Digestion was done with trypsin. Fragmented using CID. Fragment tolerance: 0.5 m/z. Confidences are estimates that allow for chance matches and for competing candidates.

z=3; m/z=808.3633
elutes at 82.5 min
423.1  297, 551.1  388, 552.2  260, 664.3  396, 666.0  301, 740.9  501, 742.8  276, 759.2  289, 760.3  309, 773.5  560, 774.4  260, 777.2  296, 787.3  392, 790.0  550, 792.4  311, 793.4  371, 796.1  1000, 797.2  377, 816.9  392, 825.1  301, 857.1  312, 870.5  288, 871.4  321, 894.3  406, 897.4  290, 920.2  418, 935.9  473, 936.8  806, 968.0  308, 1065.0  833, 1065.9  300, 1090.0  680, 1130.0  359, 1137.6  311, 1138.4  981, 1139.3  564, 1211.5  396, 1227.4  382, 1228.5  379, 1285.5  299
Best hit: AGAEGSSNVFSMFDQTQ(deam)IQEFK at M+1 (45%); else AGAEGSSNVFSMFDQ(deam)TQIQEFK at M+1 (35%); else AGAEGSSNVFSMFDQ(deam)TQ(deam)IQEFK (5%)
A deamidated peptide is hard to tell from a heavier isotope of the unmodified one.
Precursor neutral mass: 2422.068 Da (M+1 peak)
Fragment ions under the best match:
| m/z | ion |
|---|---|
| 423.1 | y3 |
| 551.1 | y4 |
| 664.3 | y5 |
| 742.8 | y12-H2O^2 |
| 773.5 | b9 |
| 774.4 | b9 13C |
| 793.4 | y6 |
| 894.3 | y7 |
| 920.2 | b10 |
| 936.8 | b18^2 |
| 1065.0 | b20^2 |
| 1137.6 | y9 |
| 1138.4 | b12 or b21^2 |
| 1285.5 | b13 |